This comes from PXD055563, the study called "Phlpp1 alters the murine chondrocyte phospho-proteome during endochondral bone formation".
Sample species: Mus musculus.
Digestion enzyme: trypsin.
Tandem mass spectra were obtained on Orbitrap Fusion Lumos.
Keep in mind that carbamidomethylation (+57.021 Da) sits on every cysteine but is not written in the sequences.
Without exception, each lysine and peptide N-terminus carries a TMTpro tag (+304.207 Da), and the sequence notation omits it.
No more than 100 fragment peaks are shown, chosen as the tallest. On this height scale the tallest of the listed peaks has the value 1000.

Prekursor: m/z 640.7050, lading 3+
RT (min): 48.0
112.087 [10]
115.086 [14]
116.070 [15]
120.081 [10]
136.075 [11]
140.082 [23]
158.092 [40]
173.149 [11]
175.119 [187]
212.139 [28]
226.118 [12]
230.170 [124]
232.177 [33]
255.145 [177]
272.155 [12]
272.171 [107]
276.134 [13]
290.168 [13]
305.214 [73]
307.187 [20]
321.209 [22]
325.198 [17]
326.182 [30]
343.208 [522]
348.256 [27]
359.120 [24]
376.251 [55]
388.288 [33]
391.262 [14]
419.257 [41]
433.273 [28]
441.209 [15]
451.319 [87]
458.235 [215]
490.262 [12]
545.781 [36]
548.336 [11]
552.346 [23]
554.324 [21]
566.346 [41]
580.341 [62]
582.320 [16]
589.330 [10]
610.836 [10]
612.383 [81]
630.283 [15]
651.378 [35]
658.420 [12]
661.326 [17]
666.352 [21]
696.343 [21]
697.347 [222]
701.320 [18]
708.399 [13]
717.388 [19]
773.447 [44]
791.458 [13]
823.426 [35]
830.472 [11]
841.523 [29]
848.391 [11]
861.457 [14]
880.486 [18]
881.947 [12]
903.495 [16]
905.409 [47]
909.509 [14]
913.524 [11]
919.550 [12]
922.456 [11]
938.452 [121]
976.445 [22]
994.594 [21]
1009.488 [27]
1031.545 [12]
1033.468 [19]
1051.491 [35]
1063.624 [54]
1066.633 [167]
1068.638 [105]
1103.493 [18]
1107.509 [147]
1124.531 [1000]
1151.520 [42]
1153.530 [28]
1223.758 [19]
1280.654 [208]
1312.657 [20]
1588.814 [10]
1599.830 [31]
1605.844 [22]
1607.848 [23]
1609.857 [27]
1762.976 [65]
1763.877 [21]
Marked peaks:
- 451.32: y1 +K
- 566.35: y2 +D
- 1223.76: y5 +PQK
- 612.38: y5(2+)
- 419.26: b1 +N
- 582.32: b2 +Y
- 697.35: b3 +D
- 922.46: b5 +PQ
- 548.34: y2-H2O
- 391.26: a1
- 554.32: a2
- 136.08: immonium Y
- 305.21: intact tag
Possible identities: {"NYDPQKDK": "highly likely"}
Modified residues: only the fixed ones; Mass error: -0.1 ppm; Explained intensity: 12%; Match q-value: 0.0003; From protein: Large ribosomal subunit protein uL1 (Rpl10a, P53026)